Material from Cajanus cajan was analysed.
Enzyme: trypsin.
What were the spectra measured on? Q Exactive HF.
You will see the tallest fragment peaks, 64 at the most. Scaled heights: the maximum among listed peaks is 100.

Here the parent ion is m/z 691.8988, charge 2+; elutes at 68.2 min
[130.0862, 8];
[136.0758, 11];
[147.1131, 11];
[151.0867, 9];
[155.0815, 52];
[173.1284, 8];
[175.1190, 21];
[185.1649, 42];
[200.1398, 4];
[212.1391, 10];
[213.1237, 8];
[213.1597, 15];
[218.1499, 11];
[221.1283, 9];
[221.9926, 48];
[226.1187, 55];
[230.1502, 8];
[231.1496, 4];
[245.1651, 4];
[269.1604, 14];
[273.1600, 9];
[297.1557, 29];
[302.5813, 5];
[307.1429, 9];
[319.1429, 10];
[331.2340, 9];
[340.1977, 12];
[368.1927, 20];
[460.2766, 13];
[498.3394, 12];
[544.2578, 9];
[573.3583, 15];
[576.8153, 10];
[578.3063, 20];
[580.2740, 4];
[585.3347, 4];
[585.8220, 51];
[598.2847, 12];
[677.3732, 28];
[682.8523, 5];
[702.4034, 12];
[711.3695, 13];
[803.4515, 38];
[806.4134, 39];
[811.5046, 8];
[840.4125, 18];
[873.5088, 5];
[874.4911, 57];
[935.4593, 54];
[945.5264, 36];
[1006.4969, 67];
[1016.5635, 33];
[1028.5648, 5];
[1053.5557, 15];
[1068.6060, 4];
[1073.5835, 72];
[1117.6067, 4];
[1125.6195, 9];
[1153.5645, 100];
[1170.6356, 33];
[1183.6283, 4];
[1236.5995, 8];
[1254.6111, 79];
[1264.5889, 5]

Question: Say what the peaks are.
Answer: 147.1131 [y1 +K] | 218.1499 [y2 +A] | 331.2340 [y3 +L] | 460.2766 [y4 +E] | 573.3583 [y5 +I] | 702.4034 [y6 +E] | 803.4515 [y7 +T] | 874.4911 [y8 +A] | 945.5264 [y9 +A] | 1016.5635 [y10 +A] | 1073.5835 [y11 +G] | 1170.6356 [y12 +P] | 585.8220 [y12++] | 213.1597 [b2 +IV] | 130.0862 [y1-NH3] | 200.1398 [y2-H2O] | 576.8153 [y12-H2O++] | 185.1649 [a2] | 226.1187 [int(PGA)] | 297.1557 [int(PGAA)] | 368.1927 [int(PGAAA)]

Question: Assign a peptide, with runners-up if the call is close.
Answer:
1) IVPGAAATEIELAK | 99%
Apparently also in the isolation window: KTFAEEVNAAFR [z=2] - 175.1190 [y1] | 230.1502 [b2] | 578.3063 [y5] | 677.3732 [y6] | 806.4134 [y7] | 935.4593 [y8] | 1006.4969 [y9] | 1153.5645 [y10] | 1254.6111 [y11]